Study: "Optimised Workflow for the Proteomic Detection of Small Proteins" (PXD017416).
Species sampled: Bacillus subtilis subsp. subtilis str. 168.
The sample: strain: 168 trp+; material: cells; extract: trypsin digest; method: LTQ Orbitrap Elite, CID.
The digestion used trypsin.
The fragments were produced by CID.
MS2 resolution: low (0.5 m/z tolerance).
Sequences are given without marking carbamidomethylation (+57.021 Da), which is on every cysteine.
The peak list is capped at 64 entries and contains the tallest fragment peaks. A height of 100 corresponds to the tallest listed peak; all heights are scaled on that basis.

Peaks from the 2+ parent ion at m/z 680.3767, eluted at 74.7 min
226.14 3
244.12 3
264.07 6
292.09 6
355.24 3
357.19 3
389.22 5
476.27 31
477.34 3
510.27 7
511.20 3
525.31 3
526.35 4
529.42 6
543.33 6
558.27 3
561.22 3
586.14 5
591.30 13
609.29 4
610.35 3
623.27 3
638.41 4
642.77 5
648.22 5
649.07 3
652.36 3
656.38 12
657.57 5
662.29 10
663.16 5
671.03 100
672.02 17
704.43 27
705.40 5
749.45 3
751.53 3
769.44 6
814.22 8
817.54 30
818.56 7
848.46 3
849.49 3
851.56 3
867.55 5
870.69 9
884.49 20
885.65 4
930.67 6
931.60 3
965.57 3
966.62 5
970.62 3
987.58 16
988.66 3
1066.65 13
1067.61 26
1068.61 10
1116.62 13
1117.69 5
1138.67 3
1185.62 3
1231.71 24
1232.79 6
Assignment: KDEGLLLDTSIR
Confidence: very strong, 99%
Modifications: none
Error: -1.2 ppm
Share of listed intensity explained: 67%
Bonds covered: 9 of 11
Protein match: Ribose import ATP-binding protein RbsA (rbsA, P36947)
Protein positions: 336-347
Taxon: Bacillus subtilis
Observed mass: 1358.739 Da
Stretches of unproven order: T9-I11
Peak annotations:
226.14 3 b2-H2O
244.12 3 b2
264.07 6 n/a
292.09 6 n/a
355.24 3 b3-H2O
357.19 3 y3-H2O
389.22 5 n/a
476.27 31 y4
477.34 3 y4 iso1
510.27 7 n/a
511.20 3 n/a
525.31 3 b5-H2O
526.35 4 b5-NH3
529.42 6 n/a
543.33 6 b5
558.27 3 n/a
561.22 3 n/a
586.14 5 n/a
591.30 13 y5
609.29 4 n/a
610.35 3 n/a
623.27 3 n/a
638.41 4 b6-H2O
642.77 5 n/a
648.22 5 n/a
649.07 3 n/a
652.36 3 n/a
656.38 12 b6
657.57 5 b6 iso1
662.29 10 n/a
663.16 5 n/a
671.03 100 prec-H2O 2+
672.02 17 n/a
704.43 27 y6
705.40 5 y6 iso1
749.45 3 n/a
751.53 3 b7-H2O
769.44 6 b7
814.22 8 n/a
817.54 30 y7
818.56 7 y7 iso1
848.46 3 n/a
849.49 3 n/a
851.56 3 n/a
867.55 5 b8-NH3
870.69 9 n/a
884.49 20 b8
885.65 4 b8 iso1
930.67 6 y8
931.60 3 y8 iso1
965.57 3 n/a
966.62 5 n/a
970.62 3 y9-NH3
987.58 16 y9
988.66 3 y9 iso1
1066.65 13 n/a
1067.61 26 n/a
1068.61 10 n/a
1116.62 13 y10
1117.69 5 y10 iso1
1138.67 3 n/a
1185.62 3 b11
1231.71 24 y11
1232.79 6 y11 iso1